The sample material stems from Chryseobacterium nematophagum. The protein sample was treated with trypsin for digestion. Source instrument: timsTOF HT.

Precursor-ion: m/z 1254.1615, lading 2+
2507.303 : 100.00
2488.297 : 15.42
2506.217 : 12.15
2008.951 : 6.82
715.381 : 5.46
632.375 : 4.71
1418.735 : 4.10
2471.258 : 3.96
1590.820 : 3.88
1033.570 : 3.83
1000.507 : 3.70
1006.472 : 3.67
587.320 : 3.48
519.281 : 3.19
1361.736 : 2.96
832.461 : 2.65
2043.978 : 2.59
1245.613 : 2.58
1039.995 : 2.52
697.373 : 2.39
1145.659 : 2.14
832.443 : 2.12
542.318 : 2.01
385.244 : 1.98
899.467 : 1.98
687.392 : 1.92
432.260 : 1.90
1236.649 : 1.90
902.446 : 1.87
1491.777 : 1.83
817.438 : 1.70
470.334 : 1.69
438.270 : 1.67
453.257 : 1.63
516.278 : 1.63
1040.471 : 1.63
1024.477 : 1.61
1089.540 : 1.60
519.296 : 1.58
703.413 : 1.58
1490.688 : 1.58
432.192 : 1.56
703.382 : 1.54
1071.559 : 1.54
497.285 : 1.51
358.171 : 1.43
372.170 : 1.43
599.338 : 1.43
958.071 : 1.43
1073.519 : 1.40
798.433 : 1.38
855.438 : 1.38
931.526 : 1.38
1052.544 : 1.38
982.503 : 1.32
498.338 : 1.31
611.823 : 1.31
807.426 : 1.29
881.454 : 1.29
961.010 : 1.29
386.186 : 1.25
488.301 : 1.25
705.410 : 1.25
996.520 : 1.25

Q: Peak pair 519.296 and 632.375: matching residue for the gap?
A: Peak-to-peak difference 113.079; matches leucine or isoleucine (L/I), residue mass 113.084.

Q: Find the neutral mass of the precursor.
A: Computed: 2506.308 Da. Method: (m/z − 1.00728) × 2.

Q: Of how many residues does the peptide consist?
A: 26 residues in total.

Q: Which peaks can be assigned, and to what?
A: 432.260 is y4; 519.296 is y5; 632.375 is y6; 703.413 is y7; 832.461 is y8; 931.526 is y9; 1145.659 is y11; 1361.736 is y13; 1418.735 is y14; 1590.820 is y16; 961.010 is y20++; 996.520 is y21++; 516.278 is b5; 587.320 is b6; 715.381 is b8; 1089.540 is b12; 697.373 is b8-H2O; 798.433 is b9-H2O; 899.467 is b10-H2O; 1000.507 is b11-H2O; 1071.559 is b12-H2O; 687.392 is a8; 2507.303 is prec; 385.244 is internal-ASIL

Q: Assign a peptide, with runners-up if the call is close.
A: MASILAGATTTAGSEITVEALSSVAR [confident]

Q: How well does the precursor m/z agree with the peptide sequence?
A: The calculated m/z equals 1254.1547; accordingly, the error equals +5.4 ppm.